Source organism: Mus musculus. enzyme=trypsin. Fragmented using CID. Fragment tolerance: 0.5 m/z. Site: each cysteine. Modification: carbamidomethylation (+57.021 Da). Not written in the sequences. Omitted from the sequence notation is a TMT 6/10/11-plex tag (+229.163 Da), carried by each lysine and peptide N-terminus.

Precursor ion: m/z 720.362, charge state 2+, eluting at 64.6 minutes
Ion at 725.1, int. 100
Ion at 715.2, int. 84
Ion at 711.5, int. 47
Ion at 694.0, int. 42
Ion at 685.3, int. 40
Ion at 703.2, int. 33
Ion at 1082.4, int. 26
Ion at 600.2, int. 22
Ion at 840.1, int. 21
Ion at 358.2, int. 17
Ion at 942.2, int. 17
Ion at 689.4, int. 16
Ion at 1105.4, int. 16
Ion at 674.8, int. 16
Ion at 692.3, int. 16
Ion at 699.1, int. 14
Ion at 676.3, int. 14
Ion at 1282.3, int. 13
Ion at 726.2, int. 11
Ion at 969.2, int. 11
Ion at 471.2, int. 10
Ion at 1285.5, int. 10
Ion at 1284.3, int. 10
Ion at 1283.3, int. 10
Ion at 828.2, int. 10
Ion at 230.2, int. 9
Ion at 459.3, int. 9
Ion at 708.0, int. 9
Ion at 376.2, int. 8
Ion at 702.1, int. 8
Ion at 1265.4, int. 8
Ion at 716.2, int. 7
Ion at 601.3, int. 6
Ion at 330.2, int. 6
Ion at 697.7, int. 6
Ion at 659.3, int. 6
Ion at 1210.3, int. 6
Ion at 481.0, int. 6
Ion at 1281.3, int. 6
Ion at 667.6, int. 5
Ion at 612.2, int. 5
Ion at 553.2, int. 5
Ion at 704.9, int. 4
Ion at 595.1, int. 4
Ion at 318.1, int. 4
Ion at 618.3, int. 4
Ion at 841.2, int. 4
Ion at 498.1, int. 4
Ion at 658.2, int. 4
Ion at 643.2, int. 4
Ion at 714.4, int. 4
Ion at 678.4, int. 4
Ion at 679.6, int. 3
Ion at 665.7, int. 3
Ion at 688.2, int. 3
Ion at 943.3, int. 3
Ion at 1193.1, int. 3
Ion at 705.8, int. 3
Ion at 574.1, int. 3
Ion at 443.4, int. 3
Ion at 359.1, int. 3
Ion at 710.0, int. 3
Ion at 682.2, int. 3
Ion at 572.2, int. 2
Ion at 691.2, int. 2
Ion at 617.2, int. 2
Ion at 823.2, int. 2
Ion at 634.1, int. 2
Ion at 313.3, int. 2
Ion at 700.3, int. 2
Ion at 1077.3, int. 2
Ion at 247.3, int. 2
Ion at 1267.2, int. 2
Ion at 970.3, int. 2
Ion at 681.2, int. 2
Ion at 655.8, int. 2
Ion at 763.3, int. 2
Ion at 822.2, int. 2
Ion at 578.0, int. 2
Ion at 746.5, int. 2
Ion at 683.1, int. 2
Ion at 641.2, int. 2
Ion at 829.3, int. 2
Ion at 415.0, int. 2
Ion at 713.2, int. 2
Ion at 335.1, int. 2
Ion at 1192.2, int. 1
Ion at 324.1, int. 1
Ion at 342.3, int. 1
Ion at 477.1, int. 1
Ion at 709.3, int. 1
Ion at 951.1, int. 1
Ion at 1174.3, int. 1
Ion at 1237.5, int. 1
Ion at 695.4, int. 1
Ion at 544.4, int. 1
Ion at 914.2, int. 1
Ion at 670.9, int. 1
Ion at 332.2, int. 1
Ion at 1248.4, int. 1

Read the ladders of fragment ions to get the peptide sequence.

The precursor has m/z 720.362 and charge 2+, which gives a neutral mass of 1438.709 Da.

We read the y series from the C-terminus, starting from water plus a proton (19.018):
y? 498.1: +479.1 = residues left unassigned
y? 612.2: +114.1 = N
y? 725.1: +112.9 = L/I
y? 840.1: +115.0 = D
y? 969.2: +129.1 = E
y? 1082.4: +113.2 = L/I
End of the y ladder to MH+: 357.3 = Q with the terminal +229.16

b series (read from the N-terminus; start 1.007, a proton):
b1 358.2: +357.2 = Q with the terminal +229.16
b2 471.2: +113.0 = L/I
b3 600.2: +129.0 = E
b4 715.2: +115.0 = D
b5 828.2: +113.0 = L/I
b6 942.2: +114.0 = N
b7 1105.4: +163.2 = Y
b8 1265.4: +160.0 = C(+57.02)
What is left from the last b ion to MH+ less water: 156.3 = R

Sequence matched: QLEDLNYCR (theoretical mass 1438.708 Da). The ladders do not distinguish L from I.

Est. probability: 99%
Annotation:
498.1 y3 +YCR
612.2 y4 +N
725.1 y5 +L
840.1 y6 +D
969.2 y7 +E
1082.4 y8 +L
358.2 b1 +Q
471.2 b2 +L
600.2 b3 +E
715.2 b4 +D
828.2 b5 +L
942.2 b6 +N
1105.4 b7 +Y
1265.4 b8 +C
318.1 y2-NH3
481.0 y3-NH3
595.1 y4-NH3
708.0 y5-NH3
823.2 y6-NH3
330.2 a1
572.2 a3
711.5 precursor-H2O++
359.1 b1 iso1
601.3 b3 iso1
716.2 b4 iso1
726.2 y5 iso1
829.3 b5 iso1
841.2 y6 iso1
943.3 b6 iso1
970.3 y7 iso1